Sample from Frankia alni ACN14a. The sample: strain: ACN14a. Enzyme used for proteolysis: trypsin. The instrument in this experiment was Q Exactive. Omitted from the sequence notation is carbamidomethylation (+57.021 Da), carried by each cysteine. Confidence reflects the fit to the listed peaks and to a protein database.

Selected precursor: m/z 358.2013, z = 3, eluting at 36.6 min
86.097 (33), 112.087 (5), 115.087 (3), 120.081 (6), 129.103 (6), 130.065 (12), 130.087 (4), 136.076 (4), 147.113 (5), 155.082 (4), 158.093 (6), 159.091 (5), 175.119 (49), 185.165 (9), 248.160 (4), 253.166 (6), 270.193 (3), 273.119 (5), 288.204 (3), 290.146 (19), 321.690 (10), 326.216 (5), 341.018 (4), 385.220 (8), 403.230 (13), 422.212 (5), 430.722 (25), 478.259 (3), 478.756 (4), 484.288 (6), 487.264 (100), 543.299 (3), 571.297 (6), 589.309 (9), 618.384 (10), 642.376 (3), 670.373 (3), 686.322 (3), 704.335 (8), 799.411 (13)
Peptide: VLRDWLDR (prob. 0.99)
Error: -0.4 ppm | Matched intensity: 77% | Bond coverage: 7 of 7 | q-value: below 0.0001 | Precursor neutral mass: 1071.582 Da
Labelled peaks: {"487.264": "y7 2+", "175.119": "y1", "86.097": "Imm-L/I", "430.722": "y6 2+", "290.146": "y2", "403.230": "y3", "185.165": "a2", "589.309": "y4", "704.335": "y5", "385.220": "y3-H2O", "484.288": "b4", "571.297": "y4-H2O", "158.093": "y1-NH3", "273.119": "y2-NH3", "422.212": "y6-NH3 2+", "159.091": "Imm-W", "112.087": "Imm-R-NH3", "478.756": "y7-NH3 2+", "686.322": "y5-H2O", "670.373": "b5", "478.259": "y7-H2O 2+", "642.376": "a5", "270.193": "internal LR"}